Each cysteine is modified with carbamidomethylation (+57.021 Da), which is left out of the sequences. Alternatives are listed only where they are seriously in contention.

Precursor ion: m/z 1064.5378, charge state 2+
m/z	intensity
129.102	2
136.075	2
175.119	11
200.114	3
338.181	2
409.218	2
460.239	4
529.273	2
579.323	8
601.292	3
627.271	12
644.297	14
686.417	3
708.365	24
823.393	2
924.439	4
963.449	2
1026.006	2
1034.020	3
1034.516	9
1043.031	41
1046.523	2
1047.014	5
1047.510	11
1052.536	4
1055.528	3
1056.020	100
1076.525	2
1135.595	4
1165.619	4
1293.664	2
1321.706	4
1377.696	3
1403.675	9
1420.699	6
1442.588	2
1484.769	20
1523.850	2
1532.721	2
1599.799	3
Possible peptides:
1) (carb)-RLSEDYGVLKTDEGIAYR [0.99]
Modifications: carbamylation on the N-terminus
Chemical formula: C92H146N26O32
Monoisotopic mass: 2127.0596 Da
Share of listed intensity explained: 74%
Observed mass: 2127.061 Da
Fragment annotation:
175.119,y1+
338.181,y2+
409.218,y3+
579.323,y5+
708.365,y6+
823.393,y7+
924.439,y8+
1052.536,y9+
1165.619,y10+
1321.706,y12+
1484.769,y13+
1599.799,y14+
200.114,b1+
529.273,b4+
644.297,b5+
963.449,b8+
1076.525,b9+
1420.699,b12+
1034.516,y9-H2O+
627.271,b5-NH3+
1403.675,b12-NH3+
1532.721,b13-NH3+
1055.528,p-H2O++
1056.020,p-NH3++
136.075,immonium Y

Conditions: Source species: Homo sapiens. Experimental condition: clinical group: histologically normal; time: fetal; material: testis; extract: basic reversed-phase peptide fractionation; method: basic reversed-phase fractionation, LTQ Orbitrap Elite; fraction: 21. The proteins had been digested by trypsin. Peptides were fragmented with HCD.